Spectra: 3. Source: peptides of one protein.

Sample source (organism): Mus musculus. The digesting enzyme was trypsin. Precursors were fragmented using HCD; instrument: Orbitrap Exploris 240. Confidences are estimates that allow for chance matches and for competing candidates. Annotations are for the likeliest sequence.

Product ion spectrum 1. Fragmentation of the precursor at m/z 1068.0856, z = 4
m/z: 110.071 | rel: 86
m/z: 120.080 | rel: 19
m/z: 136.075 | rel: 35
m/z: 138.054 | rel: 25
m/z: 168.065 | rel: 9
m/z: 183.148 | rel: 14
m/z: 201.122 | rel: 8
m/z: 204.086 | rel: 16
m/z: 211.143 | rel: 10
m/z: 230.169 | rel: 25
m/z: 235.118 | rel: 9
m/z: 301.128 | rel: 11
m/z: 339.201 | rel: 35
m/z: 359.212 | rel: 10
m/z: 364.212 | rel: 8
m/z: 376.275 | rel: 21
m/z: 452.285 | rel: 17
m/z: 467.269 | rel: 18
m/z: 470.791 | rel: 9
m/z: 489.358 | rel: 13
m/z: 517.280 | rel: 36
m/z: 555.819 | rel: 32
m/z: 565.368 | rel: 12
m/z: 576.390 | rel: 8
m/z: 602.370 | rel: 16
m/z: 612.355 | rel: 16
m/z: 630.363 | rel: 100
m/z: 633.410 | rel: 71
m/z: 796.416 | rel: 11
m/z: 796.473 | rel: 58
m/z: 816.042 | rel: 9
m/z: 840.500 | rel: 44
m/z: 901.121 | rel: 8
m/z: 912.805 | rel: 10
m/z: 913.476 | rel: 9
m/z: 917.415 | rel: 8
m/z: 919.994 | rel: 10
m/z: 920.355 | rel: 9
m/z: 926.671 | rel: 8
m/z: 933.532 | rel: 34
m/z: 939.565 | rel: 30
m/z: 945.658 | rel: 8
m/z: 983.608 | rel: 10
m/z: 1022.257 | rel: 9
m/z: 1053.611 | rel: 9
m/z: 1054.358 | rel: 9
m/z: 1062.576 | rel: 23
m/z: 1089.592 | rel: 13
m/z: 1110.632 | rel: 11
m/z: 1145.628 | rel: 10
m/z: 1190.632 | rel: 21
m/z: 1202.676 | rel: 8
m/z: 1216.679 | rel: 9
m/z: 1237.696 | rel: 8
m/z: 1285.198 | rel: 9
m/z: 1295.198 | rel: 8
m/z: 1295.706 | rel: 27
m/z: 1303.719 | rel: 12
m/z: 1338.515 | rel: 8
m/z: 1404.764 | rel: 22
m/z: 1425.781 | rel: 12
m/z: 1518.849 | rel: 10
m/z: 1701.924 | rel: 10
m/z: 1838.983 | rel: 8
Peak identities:
  376.28 y1+
  489.36 y2+
  576.39 y3+
  633.41 y4+
  796.47 y5+
  933.53 y6+
  467.27 y6++
  1062.58 y7+
  1190.63 y8+
  1303.72 y9+
  1404.76 y10+
  359.21 b1+
  517.28 b3+
  630.36 b4+
  840.50 b6+
  939.57 b7+
  1053.61 b8+
  1110.63 b9+
  1425.78 b12+
  1701.92 b14+
  1838.98 b15+
  919.99 b15++
  1145.63 b19++
  1237.70 b21++
  1295.20 b22++
  612.36 b4-H2O+
  602.37 a4+
  183.15 int. IP-CO
  201.12 int. SI
  211.14 int. IP
  235.12 int. HP
  301.13 int. YH
  339.20 int. PIQ
  452.29 int. PIQI
  565.37 int. PIQIL
  110.07 immonium H
  136.08 immonium Y
  230.17 intact tag
Peptide call: (tmt)-EASIPIVNGLSDLYHPIQILADYLTLQEHYGSLK(tmt) (0.99)

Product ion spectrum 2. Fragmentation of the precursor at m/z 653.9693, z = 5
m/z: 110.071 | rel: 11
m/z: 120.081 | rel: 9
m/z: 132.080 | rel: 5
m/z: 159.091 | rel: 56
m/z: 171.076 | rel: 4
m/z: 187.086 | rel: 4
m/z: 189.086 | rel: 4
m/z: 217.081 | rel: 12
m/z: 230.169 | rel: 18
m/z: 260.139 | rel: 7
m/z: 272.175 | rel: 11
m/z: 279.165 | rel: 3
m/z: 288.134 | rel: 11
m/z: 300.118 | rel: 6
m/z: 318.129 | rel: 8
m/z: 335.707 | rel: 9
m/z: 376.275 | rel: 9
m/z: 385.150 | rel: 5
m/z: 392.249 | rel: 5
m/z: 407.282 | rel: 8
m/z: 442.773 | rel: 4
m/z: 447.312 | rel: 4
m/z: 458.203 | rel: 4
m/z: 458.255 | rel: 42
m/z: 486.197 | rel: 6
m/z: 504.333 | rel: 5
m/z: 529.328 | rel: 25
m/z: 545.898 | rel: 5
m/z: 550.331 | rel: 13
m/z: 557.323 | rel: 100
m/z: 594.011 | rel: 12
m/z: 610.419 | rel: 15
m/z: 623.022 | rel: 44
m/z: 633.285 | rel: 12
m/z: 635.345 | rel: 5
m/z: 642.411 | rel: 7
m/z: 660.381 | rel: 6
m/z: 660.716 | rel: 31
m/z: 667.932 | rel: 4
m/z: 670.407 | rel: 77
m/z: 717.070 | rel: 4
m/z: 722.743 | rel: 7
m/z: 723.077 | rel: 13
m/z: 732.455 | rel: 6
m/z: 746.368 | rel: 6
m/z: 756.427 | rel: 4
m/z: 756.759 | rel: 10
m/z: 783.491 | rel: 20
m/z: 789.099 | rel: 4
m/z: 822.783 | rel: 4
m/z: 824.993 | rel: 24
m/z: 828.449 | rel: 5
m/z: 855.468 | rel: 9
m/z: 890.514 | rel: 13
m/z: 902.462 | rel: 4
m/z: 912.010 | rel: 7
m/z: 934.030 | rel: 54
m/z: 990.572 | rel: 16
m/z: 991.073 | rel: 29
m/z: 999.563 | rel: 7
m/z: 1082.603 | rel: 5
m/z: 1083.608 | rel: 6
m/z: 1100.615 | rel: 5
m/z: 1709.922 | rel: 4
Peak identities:
  376.28 y1+
  545.90 y3++
  610.42 y4++
  407.28 y4+++
  667.93 y5++
  732.46 y6++
  824.99 y8++
  550.33 y8+++
  890.51 y9++
  594.01 y9+++
  934.03 y10++
  623.02 y10+++
  990.57 y11++
  660.72 y11+++
  1083.61 y12++
  722.74 y12+++
  756.43 y13+++
  828.45 y15+++
  458.26 b3+
  557.32 b4+
  670.41 b5+
  783.49 b6+
  999.56 b8+
  1100.62 b9+
  1082.60 b9-H2O+
  529.33 a4+
  642.41 a5+
  189.09 int. TD-CO
  217.08 int. TD
  260.14 int. TW-CO
  288.13 int. TW
  300.12 int. TDT-H2O
  318.13 int. TDT
  159.09 immonium W
  230.17 intact tag
  723.08 y12+++ isotope
  991.07 y11++ isotope
Peptide call: (tmt)-GGNVLITDTWISMGQEDEK(tmt)K(tmt)K(tmt) (0.99)

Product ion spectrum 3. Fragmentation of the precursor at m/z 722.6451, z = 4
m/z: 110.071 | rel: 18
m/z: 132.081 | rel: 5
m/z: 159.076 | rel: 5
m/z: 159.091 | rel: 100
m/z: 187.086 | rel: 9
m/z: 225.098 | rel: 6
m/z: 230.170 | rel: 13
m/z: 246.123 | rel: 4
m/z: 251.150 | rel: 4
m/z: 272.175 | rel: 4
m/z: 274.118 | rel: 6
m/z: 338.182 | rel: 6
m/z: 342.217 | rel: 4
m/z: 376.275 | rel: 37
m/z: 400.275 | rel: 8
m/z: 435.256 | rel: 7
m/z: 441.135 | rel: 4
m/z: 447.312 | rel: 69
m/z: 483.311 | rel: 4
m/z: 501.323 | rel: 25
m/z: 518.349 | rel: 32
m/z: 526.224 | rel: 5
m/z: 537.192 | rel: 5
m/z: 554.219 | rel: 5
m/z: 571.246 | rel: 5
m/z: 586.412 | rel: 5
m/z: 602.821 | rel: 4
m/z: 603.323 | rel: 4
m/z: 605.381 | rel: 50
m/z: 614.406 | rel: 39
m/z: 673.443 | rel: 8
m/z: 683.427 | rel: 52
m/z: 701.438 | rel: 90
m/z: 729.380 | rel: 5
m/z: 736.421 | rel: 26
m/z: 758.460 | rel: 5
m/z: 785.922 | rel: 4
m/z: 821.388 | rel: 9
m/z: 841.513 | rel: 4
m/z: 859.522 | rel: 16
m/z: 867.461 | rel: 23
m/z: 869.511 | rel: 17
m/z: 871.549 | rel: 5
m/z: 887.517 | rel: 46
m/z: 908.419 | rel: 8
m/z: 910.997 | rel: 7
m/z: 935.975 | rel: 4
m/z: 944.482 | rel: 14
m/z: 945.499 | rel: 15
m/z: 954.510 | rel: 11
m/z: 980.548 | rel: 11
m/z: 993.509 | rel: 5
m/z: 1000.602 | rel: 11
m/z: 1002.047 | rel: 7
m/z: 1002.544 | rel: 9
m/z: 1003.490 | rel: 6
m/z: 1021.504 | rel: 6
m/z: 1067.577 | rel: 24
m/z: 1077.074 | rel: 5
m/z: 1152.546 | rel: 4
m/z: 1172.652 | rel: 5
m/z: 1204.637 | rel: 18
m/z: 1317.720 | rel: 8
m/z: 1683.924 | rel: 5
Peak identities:
  376.28 y1+
  447.31 y2+
  518.35 y3+
  605.38 y4+
  736.42 y5+
  867.46 y6+
  980.55 y7+
  1067.58 y8+
  1204.64 y9+
  602.82 y9++
  1317.72 y10+
  944.48 y16++
  400.28 b2+
  501.32 b3+
  614.41 b4+
  701.44 b5+
  887.52 b6+
  1000.60 b7+
  1172.65 b9+
  1683.92 b14+
  911.00 b15++
  954.51 b16++
  935.98 y16-NH3++
  483.31 b3-H2O+
  683.43 b5-H2O+
  869.51 b6-H2O+
  945.50 b16-H2O++
  1002.05 b17-H2O++
  1002.54 b17-NH3++
  586.41 a4+
  673.44 a5+
  859.52 a6+
  159.08 int. SA
  225.10 int. HS
  246.12 int. SW-CO
  251.15 int. LH
  274.12 int. SW
  338.18 int. LHS
  110.07 immonium H
  159.09 immonium W
  230.17 intact tag
  603.32 y9++ isotope
Peptide call: (tmt)-GLTLSWIGDGNNILHSIMMSAAK(tmt) (0.99)

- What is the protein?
  Ornithine transcarbamylase, mitochondrial (Otc, P11725).

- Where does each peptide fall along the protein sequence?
  EASIPIVNGLSDLYHPIQILADYLTLQEHYGSLK (154-187), GLTLSWIGDGNNILHSIMMSAAK (188-210), GGNVLITDTWISMGQEDEKKK (256-276).

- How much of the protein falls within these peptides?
  78 of 354 residues; coverage 22%.